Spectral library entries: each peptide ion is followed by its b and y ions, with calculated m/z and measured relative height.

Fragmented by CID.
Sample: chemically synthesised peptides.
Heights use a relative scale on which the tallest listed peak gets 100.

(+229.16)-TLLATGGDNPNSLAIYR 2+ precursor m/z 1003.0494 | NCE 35
```text
1047.558 <100> <y9>
958.541 <73> <b8>
557.386 <42> <b3>
1448.713 <40> <y14>
1377.676 <37> <y13>
628.423 <35> <b4>
1276.628 <35> <y12>
444.302 <31> <b2>
933.515 <29> <y8>
1072.584 <25> <b9>
729.471 <20> <b5>
1561.797 <16> <y15>
331.218 <13> <b1>
1219.607 <12> <y11>
1674.881 <10> <y16>
786.492 <7> <b6>
522.303 <6> <y4>
843.514 <6> <b7>
1162.585 <6> <y10>
722.420 <5> <y6>
1554.833 <5> <b14>
1830.980 <5> <b16>
1667.917 <4> <b15>
338.182 <3> <y2>
451.266 <3> <y3>
635.388 <3> <y5>
836.462 <3> <y7>
1283.679 <3> <b11>
1483.795 <3> <b13>
1370.711 <2> <b12>
610.307 <1> <y11 2+>
724.860 <1> <y14 2+>
1169.636 <1> <b10>
```

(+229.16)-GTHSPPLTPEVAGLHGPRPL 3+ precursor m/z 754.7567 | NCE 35
```text
825.970 <100> <y16 2+>
612.330 <96> <b4>
737.399 <83> <b13 2+>
539.330 <74> <y5>
676.389 <67> <y6>
1242.695 <62> <y12>
673.369 <53> <b11 2+>
846.494 <51> <y8>
862.470 <46> <b15 2+>
917.532 <46> <y9>
623.835 <43> <b10 2+>
708.888 <42> <b12 2+>
728.917 <38> <y14 2+>
672.375 <36> <y13 2+>
890.981 <33> <b16 2+>
1020.568 <32> <b8>
793.941 <30> <b14 2+>
919.520 <27> <b7>
1017.558 <26> <b18 2+>
709.383 <25> <b5>
525.298 <24> <b3>
482.309 <21> <y4>
508.804 <20> <y10 2+>
1016.600 <20> <y10>
510.787 <19> <b8 2+>
789.473 <15> <y7>
460.264 <14> <b7 2+>
869.486 <11> <y17 2+>
1343.743 <9> <y13>
338.698 <8> <y6 2+>
777.444 <8> <y15 2+>
355.195 <7> <b5 2+>
388.239 <7> <b2>
423.751 <7> <y8 2+>
573.325 <7> <y11 2+>
621.851 <7> <y12 2+>
938.015 <7> <y18 2+>
1145.643 <7> <y11>
403.722 <6> <b6 2+>
559.314 <6> <b9 2+>
1586.874 <6> <b14>
306.669 <5> <b4 2+>
395.240 <5> <y7 2+>
939.507 <5> <b17 2+>
1246.663 <5> <b10>
806.436 <4> <b6>
1416.768 <4> <b12>
229.155 <3> <y2>
263.153 <3> <b3 2+>
988.539 <3> <y19 2+>
1345.731 <3> <b11>
1553.880 <3> <y15>
287.192 <2> <b1>
385.256 <2> <y3>
1473.790 <2> <b13>
241.658 <1> <y4 2+>
1066.084 <1> <b19 2+>
```

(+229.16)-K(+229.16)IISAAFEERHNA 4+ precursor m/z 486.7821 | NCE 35
```text
581.010 <100> <b11 3+>
521.855 <67> <b6 2+>
522.747 <54> <y9 2+>
595.389 <44> <b7 2+>
619.025 <41> <b12 3+>
659.910 <36> <b8 2+>
535.324 <33> <b10 3+>
450.818 <31> <b4 2+>
453.233 <31> <y12 3+>
451.709 <28> <y7 2+>
626.300 <21> <y5>
313.654 <18> <y5 2+>
407.302 <15> <b3 2+>
566.263 <8> <y10 2+>
724.432 <8> <b9 2+>
755.343 <8> <y6>
204.098 <5> <y2>
249.133 <5> <y4 2+>
294.218 <5> <b1 2+>
350.760 <5> <b2 2+>
378.175 <5> <y6 2+>
415.539 <5> <y11 3+>
497.258 <5> <y4>
679.347 <5> <y12 2+>
802.482 <5> <b10 2+>
902.411 <3> <y7>
```

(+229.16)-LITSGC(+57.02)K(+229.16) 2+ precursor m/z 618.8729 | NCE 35
```text
894.492 <100> <y6>
781.408 <99> <y5>
343.254 <72> <b1>
456.338 <61> <b2>
376.276 <58> <y1>
680.360 <43> <y4>
557.386 <35> <b3>
593.328 <29> <y3>
861.470 <22> <b6>
447.749 <15> <y6 2+>
644.418 <14> <b4>
701.440 <12> <b5>
536.306 <11> <y2>
340.684 <2> <y4 2+>
391.207 <1> <y5 2+>
```